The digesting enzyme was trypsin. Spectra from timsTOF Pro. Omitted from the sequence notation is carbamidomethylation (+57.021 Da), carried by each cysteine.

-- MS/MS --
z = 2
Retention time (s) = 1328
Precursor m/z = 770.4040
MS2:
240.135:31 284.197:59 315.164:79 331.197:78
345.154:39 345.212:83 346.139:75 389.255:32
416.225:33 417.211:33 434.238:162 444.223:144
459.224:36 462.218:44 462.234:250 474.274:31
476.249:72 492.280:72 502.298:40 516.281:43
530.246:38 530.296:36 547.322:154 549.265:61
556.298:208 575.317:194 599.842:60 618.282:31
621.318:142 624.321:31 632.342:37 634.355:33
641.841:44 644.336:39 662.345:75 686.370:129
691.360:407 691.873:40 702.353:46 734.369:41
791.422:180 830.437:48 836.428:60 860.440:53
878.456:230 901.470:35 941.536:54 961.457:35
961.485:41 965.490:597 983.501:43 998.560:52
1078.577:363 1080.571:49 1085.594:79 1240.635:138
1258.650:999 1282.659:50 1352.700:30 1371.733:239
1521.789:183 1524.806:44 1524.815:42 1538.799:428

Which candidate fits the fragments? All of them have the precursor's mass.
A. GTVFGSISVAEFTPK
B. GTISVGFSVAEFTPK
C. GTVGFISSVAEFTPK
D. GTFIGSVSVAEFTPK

Option C. b and y ions matched in the spectrum: 12 for A, 7 for B, 14 for C and 8 for D.

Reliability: 99%
Peak identities:
- y9, 965.49
- y13++, 691.36
- y10, 1078.58
- b5, 462.23
- y8, 878.46
- b6, 575.32
- y7, 791.42
- a5, 434.24
- a6, 547.32
- b5-H2O, 444.22
- y5, 621.32
- y3, 345.21
- b4, 315.16
- b7, 662.35
- y4, 492.28
- y8-H2O, 860.44
- y12, 1282.66
- b9-H2O, 830.44
- y12++, 641.84
- b7-H2O, 644.34
- b10-H2O, 901.47
- a7, 634.36
- y4-H2O, 474.27
- b3-H2O, 240.14
Further peaks fit a co-eluting peptide: NALQQFFGPGFPSK (2+), giving y3 331.20, b6 702.35, y8 836.43, y12 1352.70